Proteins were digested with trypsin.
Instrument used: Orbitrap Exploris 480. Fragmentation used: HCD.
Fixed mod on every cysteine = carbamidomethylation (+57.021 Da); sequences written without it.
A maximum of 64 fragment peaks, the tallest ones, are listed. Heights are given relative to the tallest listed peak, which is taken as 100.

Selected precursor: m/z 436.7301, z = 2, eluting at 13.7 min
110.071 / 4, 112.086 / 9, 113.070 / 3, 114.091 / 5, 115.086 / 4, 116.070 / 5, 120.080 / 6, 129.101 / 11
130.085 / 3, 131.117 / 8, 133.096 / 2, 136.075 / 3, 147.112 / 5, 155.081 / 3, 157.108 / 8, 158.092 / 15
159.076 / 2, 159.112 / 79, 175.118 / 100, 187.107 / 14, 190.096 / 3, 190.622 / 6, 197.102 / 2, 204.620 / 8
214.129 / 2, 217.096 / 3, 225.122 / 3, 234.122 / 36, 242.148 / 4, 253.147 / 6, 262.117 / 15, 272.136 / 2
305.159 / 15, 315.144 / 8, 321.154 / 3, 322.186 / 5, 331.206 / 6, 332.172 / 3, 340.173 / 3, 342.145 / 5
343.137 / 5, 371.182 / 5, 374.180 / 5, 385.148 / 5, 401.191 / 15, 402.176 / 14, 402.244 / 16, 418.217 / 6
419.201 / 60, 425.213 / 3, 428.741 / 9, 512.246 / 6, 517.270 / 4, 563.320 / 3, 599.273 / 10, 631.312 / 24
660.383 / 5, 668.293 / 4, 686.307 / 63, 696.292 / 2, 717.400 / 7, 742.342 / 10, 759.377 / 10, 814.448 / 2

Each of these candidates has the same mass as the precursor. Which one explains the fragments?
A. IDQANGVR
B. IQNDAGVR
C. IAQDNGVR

Answer: B

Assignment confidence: 0.99
Ion assignments:
y1: 175.118
y6: 631.312
y4: 402.244
y1-NH3: 158.092
y7-NH3: 742.342
y7: 759.377
b6: 599.273
immonium R-NH3: 112.086
y1-H2O: 157.108
y3: 331.206
y7-H2O²⁺: 371.182
y5: 517.270
b2: 242.148
b2-NH3: 225.122